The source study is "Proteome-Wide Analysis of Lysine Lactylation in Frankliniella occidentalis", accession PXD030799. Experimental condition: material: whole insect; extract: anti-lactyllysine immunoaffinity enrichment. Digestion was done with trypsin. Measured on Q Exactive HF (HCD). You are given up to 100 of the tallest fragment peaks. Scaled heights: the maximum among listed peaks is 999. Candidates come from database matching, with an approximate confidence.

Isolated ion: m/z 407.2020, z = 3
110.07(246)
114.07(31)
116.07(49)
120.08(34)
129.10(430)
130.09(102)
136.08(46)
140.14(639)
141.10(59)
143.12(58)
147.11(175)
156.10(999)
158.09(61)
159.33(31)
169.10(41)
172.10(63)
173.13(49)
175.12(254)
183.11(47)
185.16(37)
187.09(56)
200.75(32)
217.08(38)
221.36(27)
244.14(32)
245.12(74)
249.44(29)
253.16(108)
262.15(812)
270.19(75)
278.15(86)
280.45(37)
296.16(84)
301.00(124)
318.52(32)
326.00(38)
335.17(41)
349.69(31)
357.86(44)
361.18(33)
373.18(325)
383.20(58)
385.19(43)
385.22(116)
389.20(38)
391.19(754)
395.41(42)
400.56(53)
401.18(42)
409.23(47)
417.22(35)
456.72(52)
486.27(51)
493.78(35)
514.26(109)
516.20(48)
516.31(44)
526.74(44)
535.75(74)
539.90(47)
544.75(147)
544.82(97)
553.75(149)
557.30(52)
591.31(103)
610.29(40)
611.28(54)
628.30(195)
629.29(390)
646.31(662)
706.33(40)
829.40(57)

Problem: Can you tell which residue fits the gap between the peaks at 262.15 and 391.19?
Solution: Observed 129.04, residue mass 129.04, matched to glutamate (E).

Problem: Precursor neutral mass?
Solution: 1218.584 Da, obtained as 3 × (m/z − 1.00728).

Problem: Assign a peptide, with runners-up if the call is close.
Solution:
  IRDEDK[+72.0211]ESR, 90%

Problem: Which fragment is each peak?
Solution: y1-NH3 158.09; y1 175.12; y3-H2O(2+) 187.09; ES internal 217.08; y2-H2O 244.14; y2-NH3 245.12; b2-NH3 253.16; y2 262.15; b2 270.19; y4(2+) 296.16; y3-H2O 373.18; b3 385.22; y3 391.19; RDE internal 401.18; a4 486.27; b4 514.26; RDED internal 516.20; y8-H2O(2+) 544.75; y8(2+) 553.75; y4 591.31; parent(2+) 610.29; b5-H2O 611.28; b5 629.29; y5 706.33; b6 829.40